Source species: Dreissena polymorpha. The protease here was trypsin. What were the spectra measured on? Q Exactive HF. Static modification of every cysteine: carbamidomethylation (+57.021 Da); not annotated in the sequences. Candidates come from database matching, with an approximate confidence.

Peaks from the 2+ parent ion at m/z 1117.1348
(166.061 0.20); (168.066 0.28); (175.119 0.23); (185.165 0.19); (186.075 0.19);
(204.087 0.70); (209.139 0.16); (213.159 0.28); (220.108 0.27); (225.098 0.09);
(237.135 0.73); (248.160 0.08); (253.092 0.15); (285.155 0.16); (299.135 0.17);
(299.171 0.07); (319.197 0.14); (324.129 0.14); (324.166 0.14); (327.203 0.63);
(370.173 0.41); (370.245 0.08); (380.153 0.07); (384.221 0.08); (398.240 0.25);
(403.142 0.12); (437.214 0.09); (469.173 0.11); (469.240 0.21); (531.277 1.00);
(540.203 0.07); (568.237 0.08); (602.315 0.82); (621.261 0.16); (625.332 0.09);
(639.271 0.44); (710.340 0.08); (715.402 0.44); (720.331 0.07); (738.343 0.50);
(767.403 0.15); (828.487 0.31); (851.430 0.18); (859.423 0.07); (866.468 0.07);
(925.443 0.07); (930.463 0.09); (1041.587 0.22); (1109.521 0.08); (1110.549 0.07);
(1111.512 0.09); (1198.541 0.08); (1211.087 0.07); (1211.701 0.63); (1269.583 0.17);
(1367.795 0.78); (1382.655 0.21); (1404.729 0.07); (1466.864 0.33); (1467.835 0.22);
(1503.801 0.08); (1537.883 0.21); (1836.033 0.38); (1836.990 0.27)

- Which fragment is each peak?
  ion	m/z
y2 +TK	248.160
y3 +A	319.197
y5 +PD	531.277
y6 +A	602.315
y7 +I	715.402
y8 +I	828.487
y10 +NV	1041.587
y12 +GI	1211.701
y14 +GV	1367.795
y15 +V	1466.864
y16 +A	1537.883
y19 +PSN	1836.033
b2 +IV	213.159
b3 +N	327.203
b4 +A	398.240
b8	767.403
b9 +V	866.468
a2	185.165
a4	370.245
internal-VNA	285.155
internal-PSN	299.135
internal-NAPS	370.173
internal-VGIN	384.221
internal-PSNAV	469.240

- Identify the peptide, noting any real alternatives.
  IVNAPSNAVGVGINVIIAPDATK - 0.99

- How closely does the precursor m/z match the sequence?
  The expected m/z is 1117.1312, making the error +3.3 ppm.

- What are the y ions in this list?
  y2, y3, y5, y6, y7, y8, y10, y12, y14, y15, y16 and y19.

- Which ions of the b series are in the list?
  b2, b3, b4, b8 and b9.